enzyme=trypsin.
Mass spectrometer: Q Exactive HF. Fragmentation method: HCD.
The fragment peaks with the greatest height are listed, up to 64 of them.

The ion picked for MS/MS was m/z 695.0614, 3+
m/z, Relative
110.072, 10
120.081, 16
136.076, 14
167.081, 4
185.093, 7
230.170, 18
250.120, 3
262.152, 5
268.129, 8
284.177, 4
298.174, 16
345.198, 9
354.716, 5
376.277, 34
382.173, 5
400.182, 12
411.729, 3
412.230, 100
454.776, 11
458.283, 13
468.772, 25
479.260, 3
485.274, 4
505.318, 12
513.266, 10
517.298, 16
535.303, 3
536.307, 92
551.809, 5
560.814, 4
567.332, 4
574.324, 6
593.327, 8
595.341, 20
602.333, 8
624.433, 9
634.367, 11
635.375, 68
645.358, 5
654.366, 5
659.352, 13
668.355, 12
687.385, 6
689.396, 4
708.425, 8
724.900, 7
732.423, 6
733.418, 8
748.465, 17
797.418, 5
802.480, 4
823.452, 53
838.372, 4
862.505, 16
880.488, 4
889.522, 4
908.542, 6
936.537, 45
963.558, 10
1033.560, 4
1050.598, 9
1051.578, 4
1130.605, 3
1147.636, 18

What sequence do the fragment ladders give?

The precursor appears at m/z 695.0614 with charge 3+; its neutral mass is 2082.162 Da.

y ions read from the C-terminal end; the starting point is water plus a proton (19.018):
y1 376.277: +357.259 = K(+229.16)
y2 536.307: +160.030 = C(+57.02)
y3 635.375: +99.068 = V
y4 748.465: +113.090 = L/I
y5 862.505: +114.040 = N
y6 963.558: +101.053 = T
y8 1147.636: +184.078 = a gap consistent with P + S
Mass difference, last y ion to MH+: 935.53 = a gap, not read here

b ions read from the N-terminal end; the starting point is a proton (1.007):
b1 345.198: +344.191 = D with the terminal +229.16
b2 458.283: +113.085 = L/I
b3 595.341: +137.058 = H
b4 708.425: +113.084 = L/I
b5 823.452: +115.027 = D
b6 936.537: +113.085 = L/I

So far the sequence reads (tmt)-DLHLDL(184.078 Da)TNLVC(cam)K(tmt), with masses in place of the unread parts. Leu and Ile weigh the same, so both are written L.

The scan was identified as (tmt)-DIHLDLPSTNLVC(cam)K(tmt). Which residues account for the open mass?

184.078 = PS (calculated 184.085)
The peptide's calculated mass is 2082.155 Da.

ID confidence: almost certain, 99%
Peaks accounted for:
b5++	412.230
y2	536.307
y3	635.375
b5	823.452
b6	936.537
y1	376.277
b6++	468.772
b3	595.341
cleaved tag	230.170
y8	1147.636
y4	748.465
y5	862.505
b3++	298.174
b7++	517.298
b2	458.283
b10-H2O++	659.352
int PSTN	400.182
b10++	668.355
imm H	110.072
int PSTNL	513.266
y6	963.558
b1	345.198
b9-H2O++	602.333
b4	708.425
b11++	724.900
int PS	185.093
y8++	574.324
a6	908.542
b8-H2O++	551.809
b4++	354.716
int PS-H2O	167.081
y7-NH3	1033.560
b8++	560.814
int IHLD	479.260
y8-NH3	1130.605